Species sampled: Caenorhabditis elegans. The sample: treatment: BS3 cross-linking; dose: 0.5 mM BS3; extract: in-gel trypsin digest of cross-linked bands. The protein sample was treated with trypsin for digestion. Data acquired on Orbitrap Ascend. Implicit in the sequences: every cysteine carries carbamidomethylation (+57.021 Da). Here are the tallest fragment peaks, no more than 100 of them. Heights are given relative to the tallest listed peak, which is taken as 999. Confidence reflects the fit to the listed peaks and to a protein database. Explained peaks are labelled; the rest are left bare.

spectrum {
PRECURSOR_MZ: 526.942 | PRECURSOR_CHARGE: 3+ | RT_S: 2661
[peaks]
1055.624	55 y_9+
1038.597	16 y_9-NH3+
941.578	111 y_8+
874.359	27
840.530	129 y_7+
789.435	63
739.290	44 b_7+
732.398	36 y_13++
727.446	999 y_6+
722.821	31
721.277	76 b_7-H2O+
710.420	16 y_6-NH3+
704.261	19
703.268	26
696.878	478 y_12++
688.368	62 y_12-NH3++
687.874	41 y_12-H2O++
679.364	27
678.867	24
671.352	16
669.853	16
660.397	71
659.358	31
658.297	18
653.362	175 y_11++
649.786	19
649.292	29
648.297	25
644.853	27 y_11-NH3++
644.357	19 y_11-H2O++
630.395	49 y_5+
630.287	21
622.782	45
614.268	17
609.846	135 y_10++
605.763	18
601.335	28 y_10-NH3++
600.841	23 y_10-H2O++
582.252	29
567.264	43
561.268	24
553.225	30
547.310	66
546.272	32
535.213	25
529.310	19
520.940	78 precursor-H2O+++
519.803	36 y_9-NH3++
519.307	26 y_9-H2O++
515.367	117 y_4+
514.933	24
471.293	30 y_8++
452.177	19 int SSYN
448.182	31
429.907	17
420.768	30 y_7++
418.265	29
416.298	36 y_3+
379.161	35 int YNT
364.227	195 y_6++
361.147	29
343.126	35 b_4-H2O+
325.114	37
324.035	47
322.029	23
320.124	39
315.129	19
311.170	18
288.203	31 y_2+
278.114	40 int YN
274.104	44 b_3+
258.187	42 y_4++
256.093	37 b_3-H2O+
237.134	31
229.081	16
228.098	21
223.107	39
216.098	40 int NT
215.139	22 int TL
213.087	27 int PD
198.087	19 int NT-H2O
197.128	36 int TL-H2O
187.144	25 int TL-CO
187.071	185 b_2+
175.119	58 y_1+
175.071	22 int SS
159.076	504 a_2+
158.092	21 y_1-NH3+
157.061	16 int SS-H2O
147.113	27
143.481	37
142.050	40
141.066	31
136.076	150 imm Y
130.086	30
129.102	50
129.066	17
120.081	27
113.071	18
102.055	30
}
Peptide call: N[+0.9840]ASSYNTLPDVKLR
Probability: 99%
Chemical formula: C68H111N19O24
Share of listed intensity explained: 74%
Cleavages seen: 13 of 13
Source protein: Mitotic chromosome and X-chromosome-associated protein mix-1 (mix-1, Q09591)
Location: 591-604
Stretches of unproven order: none